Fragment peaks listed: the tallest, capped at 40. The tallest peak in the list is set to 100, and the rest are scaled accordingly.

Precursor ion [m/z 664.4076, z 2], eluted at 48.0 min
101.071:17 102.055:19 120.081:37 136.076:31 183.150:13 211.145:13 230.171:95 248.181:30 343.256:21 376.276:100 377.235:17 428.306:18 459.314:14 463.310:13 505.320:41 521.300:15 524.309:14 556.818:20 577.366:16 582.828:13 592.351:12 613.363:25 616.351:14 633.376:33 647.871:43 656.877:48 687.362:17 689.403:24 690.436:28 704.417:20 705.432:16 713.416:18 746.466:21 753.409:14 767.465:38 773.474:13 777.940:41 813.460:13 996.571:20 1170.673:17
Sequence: [+229.1629]-FFVLSEK[+229.1629]
Conf.: 99%
Modifications: a TMT 6/10/11-plex tag on the N-terminus and a TMT 6/10/11-plex tag on K7 | Elemental formula: C59[13C]8H104N10[15N]2O15 | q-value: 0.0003
Marked peaks: imm(E) (102.055), imm(F) (120.081), tag ion (230.171), y1 (376.276), b1 (377.235), y2 (505.320), b2 (524.309), y3 (592.351), y4 (705.432)

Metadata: This sample is of Rattus norvegicus origin. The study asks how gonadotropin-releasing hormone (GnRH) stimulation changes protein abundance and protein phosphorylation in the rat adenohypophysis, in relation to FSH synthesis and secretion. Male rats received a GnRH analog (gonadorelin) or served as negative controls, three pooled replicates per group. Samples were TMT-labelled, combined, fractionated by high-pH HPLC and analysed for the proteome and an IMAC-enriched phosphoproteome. The sample: material: adenohypophysis; multiplexed conditions: negative control and GnRH (gonadorelin) treated. The proteins underwent trypsin digestion. Measured on Q Exactive HF (HCD).